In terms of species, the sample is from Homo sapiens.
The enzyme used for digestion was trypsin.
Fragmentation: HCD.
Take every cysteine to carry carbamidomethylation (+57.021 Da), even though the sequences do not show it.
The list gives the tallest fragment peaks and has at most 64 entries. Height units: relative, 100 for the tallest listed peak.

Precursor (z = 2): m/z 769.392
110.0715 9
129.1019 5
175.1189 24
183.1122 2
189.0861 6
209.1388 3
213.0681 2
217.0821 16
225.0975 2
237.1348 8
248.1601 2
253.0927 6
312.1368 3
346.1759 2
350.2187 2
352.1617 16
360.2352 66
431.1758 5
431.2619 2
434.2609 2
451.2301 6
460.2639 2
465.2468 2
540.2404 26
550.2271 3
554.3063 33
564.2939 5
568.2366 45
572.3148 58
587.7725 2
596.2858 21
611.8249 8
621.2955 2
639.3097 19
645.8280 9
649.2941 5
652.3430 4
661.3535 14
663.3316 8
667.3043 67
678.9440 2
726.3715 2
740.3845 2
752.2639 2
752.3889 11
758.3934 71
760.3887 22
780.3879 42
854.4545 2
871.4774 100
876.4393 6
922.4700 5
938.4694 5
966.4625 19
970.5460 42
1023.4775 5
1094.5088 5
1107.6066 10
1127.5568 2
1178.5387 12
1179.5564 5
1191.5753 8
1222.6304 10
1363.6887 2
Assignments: y1 (175.1189); y3 (360.2352); y5 (572.3148); y6 (758.3934); y7 (871.4774); y8 (970.5460); y9 (1107.6066); y9++ (554.3063); y10 (1222.6304); y10++ (611.8249); y11++ (661.3535); b2 (217.0821); b4 (431.1758); b5 (568.2366); b6 (667.3043); b7 (780.3879); b8 (966.4625); b10 (1178.5387); y6-H2O (740.3845); y7-NH3 (854.4545); y11-H2O++ (652.3430); b5-H2O (550.2271); b6-H2O (649.2941); a2 (189.0861); a5 (540.2404); a6 (639.3097); a7 (752.3889); a8 (938.4694); precursor-H2O++ (760.3887); internal HV-CO (209.1388); internal DH-CO (225.0975); internal HV (237.1348); internal DH (253.0927); internal HVI (350.2187); internal VDH (352.1617); internal VDHV (451.2301); internal DHVI (465.2468); immonium H (110.0715)
Possible identities:
- SQ[+0.9840]VDHVIWPDGKR (confidence 99%)
PTMs: deamidation on Q2; Elemental formula: C68H104N20O21; Calculated mass: 1536.7685 Da